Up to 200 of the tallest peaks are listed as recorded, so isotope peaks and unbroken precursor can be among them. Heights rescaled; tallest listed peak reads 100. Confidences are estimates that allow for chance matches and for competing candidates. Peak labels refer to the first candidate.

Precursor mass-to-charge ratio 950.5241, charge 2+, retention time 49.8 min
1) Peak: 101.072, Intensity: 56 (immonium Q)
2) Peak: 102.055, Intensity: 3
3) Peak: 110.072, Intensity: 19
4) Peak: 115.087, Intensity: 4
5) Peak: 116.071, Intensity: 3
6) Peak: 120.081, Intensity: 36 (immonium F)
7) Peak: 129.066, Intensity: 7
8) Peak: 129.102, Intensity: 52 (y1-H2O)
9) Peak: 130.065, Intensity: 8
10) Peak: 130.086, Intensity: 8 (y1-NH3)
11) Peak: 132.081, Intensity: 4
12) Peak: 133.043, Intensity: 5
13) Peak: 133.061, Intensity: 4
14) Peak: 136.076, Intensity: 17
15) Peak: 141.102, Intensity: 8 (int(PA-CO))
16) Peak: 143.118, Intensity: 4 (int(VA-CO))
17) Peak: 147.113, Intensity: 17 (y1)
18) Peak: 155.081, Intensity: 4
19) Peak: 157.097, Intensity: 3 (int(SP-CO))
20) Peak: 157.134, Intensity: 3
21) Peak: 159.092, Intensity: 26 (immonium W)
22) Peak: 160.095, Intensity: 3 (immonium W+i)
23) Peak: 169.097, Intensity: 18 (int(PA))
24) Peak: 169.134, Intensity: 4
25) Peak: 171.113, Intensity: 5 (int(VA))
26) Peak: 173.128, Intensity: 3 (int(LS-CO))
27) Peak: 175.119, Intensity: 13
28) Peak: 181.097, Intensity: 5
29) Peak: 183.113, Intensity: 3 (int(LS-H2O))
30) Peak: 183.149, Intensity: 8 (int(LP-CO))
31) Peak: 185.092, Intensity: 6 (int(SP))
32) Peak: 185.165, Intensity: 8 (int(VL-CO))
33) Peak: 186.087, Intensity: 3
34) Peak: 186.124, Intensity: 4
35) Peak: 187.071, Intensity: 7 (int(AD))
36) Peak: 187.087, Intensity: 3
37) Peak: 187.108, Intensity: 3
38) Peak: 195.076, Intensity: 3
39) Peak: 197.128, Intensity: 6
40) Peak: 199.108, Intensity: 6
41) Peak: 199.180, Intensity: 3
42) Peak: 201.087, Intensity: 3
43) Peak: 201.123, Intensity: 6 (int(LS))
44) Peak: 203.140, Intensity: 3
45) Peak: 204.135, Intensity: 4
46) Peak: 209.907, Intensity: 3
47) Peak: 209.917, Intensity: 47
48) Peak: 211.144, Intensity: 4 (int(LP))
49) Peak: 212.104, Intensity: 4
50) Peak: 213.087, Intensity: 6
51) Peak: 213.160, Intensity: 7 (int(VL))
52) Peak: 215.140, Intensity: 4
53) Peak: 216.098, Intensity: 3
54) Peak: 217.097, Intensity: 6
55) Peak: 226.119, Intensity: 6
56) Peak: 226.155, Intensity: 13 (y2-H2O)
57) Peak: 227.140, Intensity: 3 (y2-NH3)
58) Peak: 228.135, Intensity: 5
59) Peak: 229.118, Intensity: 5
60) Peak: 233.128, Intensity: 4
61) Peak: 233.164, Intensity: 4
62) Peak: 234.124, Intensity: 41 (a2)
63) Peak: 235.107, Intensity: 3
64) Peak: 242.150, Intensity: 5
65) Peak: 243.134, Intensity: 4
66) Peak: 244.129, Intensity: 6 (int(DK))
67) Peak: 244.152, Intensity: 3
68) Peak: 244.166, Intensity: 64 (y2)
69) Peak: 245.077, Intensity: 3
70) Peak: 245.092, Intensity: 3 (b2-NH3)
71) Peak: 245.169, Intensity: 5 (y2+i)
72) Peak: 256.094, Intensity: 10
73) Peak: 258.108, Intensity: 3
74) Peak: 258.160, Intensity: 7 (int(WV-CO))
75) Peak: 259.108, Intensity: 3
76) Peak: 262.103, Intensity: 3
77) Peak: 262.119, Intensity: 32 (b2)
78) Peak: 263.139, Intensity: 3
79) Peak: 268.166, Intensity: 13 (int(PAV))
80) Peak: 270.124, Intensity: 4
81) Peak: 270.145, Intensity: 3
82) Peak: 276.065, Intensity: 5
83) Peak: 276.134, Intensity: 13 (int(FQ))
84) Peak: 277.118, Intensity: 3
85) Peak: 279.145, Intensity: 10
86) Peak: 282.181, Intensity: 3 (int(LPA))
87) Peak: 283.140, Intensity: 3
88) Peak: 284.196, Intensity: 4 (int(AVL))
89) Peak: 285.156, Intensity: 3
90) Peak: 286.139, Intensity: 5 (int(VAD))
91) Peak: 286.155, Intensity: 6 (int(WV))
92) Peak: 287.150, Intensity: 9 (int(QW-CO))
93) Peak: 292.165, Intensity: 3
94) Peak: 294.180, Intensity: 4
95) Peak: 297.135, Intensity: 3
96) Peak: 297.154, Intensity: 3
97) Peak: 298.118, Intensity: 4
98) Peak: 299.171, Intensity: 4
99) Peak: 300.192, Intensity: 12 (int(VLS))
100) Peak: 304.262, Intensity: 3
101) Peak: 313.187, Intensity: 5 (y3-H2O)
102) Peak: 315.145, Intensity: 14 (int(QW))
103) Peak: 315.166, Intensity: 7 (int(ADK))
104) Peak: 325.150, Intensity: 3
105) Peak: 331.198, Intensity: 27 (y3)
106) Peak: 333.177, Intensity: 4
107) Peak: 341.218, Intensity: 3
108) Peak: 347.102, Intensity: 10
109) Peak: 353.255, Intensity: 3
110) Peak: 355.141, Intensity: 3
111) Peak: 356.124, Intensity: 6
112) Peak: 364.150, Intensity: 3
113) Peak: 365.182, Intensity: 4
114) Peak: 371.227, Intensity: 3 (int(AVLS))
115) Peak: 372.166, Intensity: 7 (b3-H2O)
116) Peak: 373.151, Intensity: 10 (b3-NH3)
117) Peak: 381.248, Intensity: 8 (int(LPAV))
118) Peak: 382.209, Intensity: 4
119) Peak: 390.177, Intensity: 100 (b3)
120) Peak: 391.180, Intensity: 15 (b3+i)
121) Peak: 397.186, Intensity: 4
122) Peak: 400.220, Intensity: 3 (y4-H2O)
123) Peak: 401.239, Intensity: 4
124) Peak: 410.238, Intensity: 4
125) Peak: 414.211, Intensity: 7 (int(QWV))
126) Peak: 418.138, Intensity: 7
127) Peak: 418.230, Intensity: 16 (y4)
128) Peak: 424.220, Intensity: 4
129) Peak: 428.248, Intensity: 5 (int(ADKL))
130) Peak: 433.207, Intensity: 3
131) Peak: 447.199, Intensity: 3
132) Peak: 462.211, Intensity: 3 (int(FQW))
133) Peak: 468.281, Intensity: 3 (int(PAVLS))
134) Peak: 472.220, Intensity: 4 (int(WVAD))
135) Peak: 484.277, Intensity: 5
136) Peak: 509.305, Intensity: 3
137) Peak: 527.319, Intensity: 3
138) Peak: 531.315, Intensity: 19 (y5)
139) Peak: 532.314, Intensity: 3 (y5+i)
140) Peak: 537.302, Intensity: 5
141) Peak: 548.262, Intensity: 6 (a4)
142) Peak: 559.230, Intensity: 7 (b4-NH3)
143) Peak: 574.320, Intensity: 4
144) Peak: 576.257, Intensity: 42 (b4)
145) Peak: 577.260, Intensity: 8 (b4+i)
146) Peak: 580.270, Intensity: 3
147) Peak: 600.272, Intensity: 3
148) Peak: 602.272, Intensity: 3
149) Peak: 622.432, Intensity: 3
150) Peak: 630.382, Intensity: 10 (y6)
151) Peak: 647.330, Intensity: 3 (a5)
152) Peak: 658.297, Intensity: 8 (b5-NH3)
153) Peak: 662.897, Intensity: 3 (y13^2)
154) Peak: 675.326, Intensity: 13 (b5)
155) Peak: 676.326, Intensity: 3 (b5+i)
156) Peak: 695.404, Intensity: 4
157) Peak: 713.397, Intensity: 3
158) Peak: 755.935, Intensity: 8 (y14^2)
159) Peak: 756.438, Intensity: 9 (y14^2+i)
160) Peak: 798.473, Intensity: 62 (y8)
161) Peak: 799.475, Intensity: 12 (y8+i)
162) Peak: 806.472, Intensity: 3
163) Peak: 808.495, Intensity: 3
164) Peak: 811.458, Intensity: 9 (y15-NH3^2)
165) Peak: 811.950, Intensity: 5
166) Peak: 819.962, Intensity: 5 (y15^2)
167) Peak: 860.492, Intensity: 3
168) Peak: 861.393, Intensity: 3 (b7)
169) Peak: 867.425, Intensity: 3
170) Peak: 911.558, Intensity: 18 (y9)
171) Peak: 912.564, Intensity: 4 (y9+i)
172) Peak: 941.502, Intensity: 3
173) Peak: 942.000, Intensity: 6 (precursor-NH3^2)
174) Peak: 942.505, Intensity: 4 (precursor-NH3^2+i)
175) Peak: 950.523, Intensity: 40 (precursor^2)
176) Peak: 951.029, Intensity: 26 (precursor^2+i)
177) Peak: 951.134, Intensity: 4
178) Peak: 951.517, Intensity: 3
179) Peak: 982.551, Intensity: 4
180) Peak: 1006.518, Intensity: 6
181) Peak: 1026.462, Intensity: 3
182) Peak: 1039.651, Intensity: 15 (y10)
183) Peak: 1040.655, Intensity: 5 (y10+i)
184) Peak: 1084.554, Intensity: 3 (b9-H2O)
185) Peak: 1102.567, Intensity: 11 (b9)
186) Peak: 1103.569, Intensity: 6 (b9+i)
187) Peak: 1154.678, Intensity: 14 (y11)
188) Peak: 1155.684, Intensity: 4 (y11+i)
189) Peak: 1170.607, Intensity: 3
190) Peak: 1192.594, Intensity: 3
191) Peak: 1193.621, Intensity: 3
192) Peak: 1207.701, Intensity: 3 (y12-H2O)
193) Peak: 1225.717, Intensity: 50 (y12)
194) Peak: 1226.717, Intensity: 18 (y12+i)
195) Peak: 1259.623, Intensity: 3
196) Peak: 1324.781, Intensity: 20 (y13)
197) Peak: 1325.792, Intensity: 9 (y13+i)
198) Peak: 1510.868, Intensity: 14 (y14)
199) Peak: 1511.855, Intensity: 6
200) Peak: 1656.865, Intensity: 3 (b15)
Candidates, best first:
1) NFQWVADKLPAVLSSPK 0.99
Modifications: none
Elemental formula: C89H138N22O24
Calculated monoisotopic mass: 1899.0254 Da
Error: +4.3 ppm
Bond coverage: 14 of 16

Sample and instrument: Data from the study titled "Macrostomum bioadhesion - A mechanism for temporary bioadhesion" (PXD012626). Source species: Macrostomum lignano. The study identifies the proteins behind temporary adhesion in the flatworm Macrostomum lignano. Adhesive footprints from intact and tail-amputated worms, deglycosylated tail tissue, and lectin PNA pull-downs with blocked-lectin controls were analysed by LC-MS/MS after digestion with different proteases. Experimental condition: strain: DV1. The peptides come from proteins digested with trypsin. The fragmentation method was HCD, and the measurements were made on Q Exactive.